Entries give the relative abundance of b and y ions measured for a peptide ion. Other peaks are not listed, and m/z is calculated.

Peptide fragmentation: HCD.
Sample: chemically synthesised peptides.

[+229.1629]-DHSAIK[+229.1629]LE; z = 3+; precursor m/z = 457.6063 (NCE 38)
148.060	12% [y1]
241.632	83% [b2^2+]
261.145	10% [y2]
285.148	100% [b3^2+]
320.666	48% [b4^2+]
345.197	46% [b1]
377.208	7% [b5^2+]
482.256	65% [b2]
555.837	30% [b6^2+]
569.288	26% [b3]
618.402	68% [y3]
640.325	45% [b4]
731.486	28% [y4]
753.409	7% [b5]
802.524	12% [y5]

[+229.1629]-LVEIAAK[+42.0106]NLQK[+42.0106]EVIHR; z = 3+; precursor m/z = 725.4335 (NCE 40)
175.119	42% [y1]
312.178	30% [y2]
343.254	29% [b1]
412.243	3% [y6^2+]
425.262	21% [y3]
442.323	26% [b2]
524.330	21% [y4]
571.365	100% [b3]
653.373	27% [y5]
684.449	65% [b4]
755.486	79% [b5]
823.478	43% [y6]
826.524	50% [b6]
951.537	24% [y7]
996.629	12% [b7]
1064.621	17% [y8]
1110.672	8% [b8]
1178.664	17% [y9]
1223.756	3% [b9]
1351.815	4% [b10]

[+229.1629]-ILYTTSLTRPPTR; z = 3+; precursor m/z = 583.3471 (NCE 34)
175.119	100% [y1]
235.640	13% [y4^2+]
276.167	2% [y2]
313.690	5% [y5^2+]
343.254	34% [b1]
364.214	6% [y6^2+]
373.219	5% [y3]
420.756	3% [y7^2+]
456.338	42% [b2]
464.272	6% [y8^2+]
470.272	94% [y4]
514.796	5% [y9^2+]
565.320	12% [y10^2+]
619.402	44% [b3]
639.885	51% [b9^2+]
646.852	23% [y11^2+]
703.394	67% [y12^2+]
720.449	24% [b4]
727.421	3% [y6]
787.461	58% [b12^2+]
821.497	8% [b5]
908.529	16% [b6]
927.537	2% [y8]
1021.613	3% [b7]
1122.661	5% [b8]
1129.632	2% [y10]

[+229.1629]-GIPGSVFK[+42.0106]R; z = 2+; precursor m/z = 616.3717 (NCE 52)
175.119	46% [y1]
287.192	100% [b1]
296.184	2% [y4^2+]
345.224	5% [y2]
400.276	57% [b2]
492.293	4% [y3]
497.328	2% [b3]
554.350	12% [b4]
641.382	26% [b5]
678.393	2% [y5]
735.415	5% [y6]
740.450	7% [b6]
832.468	16% [y7]

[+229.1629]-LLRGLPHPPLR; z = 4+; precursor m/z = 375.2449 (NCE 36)
175.119	39% [y1]
193.132	7% [y3^2+]
207.127	15% [y5^3+]
241.658	25% [y4^2+]
288.203	7% [y2]
306.723	17% [b3^2+]
310.187	1% [y5^2+]
335.234	39% [b4^2+]
339.557	1% [b7^3+]
343.254	11% [b1]
385.256	100% [y3]
391.776	45% [b5^2+]
440.303	33% [b6^2+]
456.338	6% [b2]
482.309	46% [y4]
508.832	8% [b7^2+]
612.439	2% [b3]
619.367	1% [y5]
669.461	4% [b4]
782.545	5% [b5]
879.598	3% [b6]

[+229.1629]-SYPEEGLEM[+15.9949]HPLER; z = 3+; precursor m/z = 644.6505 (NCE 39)
175.119	26% [y1]
257.653	3% [y4^2+]
304.162	7% [y2]
317.202	15% [b1]
326.182	7% [y5^2+]
399.700	3% [y6^2+]
417.246	7% [y3]
480.266	69% [b2]
514.298	100% [y4]
549.274	2% [y9^2+]
651.357	25% [y5]
706.361	34% [b4]
798.393	6% [y6]
835.404	17% [b5]
892.425	55% [b6]
927.435	5% [y7]
1005.509	13% [b7]
1134.552	12% [b8]

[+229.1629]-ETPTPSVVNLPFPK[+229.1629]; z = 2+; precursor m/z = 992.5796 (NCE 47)
359.213	68% [b1]
376.276	25% [y1]
460.260	41% [b2]
473.328	100% [y2]
557.313	2% [b3]
620.397	6% [y3]
658.361	25% [b4]
717.450	12% [y4]
830.534	1% [y5]
842.446	13% [b6]
941.514	7% [b7]
1040.583	2% [b8]
1154.625	2% [b9]

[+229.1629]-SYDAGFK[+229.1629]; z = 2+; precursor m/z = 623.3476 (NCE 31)
317.202	22% [b1]
376.276	18% [y1]
480.266	12% [b2]
523.344	8% [y2]
580.366	18% [y3]
595.292	98% [b3]
651.403	100% [y4]
666.330	13% [b4]
723.351	9% [b5]
766.430	17% [y5]
870.419	10% [b6]
929.493	18% [y6]